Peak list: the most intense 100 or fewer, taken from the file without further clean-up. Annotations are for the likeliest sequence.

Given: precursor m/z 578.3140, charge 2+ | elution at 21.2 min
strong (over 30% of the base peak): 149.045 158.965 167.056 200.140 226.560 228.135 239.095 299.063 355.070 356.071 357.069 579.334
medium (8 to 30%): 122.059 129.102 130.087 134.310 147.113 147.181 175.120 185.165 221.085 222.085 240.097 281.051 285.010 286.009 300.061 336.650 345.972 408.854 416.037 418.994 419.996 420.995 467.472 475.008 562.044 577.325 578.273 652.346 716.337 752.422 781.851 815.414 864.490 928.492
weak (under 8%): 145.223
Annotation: 200.140 [a2], 228.135 [b2], 716.337 [y6], 864.490 [y8-64], 928.492 [y8], 815.414 [y7], 129.102 [y1-18], 147.113 [y1], 130.087 [y1-17]
Match: NILVGEHM[Oxidation]VK, highly likely
Elemental formula: C50H86N14O15S | Precursor mass error: +1.4 ppm | Intensity explained: 17% | Cleavages seen: 4 of 9 | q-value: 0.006 | Protein: Glycoside hydrolase family 5 domain-containing protein (FOMPIDRAFT_139258, S8ECE4) | Position in protein: 426-435

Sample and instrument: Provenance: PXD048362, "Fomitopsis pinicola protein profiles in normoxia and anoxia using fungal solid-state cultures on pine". The sample is from Fomitopsis pinicola. Enzyme: trypsin. Analysis was carried out on Orbitrap Exploris 480.